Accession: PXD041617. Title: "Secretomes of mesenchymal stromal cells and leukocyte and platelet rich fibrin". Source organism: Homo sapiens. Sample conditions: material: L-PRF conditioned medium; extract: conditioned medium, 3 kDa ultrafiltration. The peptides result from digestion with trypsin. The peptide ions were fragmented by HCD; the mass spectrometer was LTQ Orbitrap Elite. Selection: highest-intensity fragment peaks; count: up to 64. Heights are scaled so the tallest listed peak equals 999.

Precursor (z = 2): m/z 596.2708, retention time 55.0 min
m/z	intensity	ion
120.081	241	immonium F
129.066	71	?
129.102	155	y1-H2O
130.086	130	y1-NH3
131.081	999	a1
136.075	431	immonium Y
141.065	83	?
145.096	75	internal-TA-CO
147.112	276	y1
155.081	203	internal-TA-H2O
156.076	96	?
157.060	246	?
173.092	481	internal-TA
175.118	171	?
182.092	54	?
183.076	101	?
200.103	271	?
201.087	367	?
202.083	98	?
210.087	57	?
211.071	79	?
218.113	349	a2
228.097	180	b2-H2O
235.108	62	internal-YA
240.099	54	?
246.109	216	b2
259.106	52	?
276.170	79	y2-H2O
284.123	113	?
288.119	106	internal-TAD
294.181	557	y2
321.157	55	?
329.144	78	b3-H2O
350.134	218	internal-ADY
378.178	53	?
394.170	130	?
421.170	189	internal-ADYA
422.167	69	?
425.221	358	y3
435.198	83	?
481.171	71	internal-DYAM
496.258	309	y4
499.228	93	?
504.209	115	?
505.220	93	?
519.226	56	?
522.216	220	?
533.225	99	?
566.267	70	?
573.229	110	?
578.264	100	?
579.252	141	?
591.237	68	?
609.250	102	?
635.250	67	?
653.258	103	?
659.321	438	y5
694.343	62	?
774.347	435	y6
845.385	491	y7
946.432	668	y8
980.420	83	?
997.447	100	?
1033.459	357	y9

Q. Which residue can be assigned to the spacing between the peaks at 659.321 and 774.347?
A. The step is 115.026; aspartate (D) has residue mass 115.027 and matches it.

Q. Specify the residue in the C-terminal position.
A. The residue is lysine (K).

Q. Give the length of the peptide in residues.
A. Its length is 10 residues.

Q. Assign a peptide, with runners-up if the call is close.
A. [Carbamidomethyl]-TSTADYAMFK
Confidence: very likely, 85%
Also possible: none in contention

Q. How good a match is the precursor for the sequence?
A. Theoretical m/z = 596.2712, thus error = -0.6 ppm.

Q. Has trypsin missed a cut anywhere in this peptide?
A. No missed cleavages.

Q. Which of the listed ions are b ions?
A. b2.

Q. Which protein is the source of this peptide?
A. Fibrinogen gamma chain (FGG, P02679), residues 283 to 292.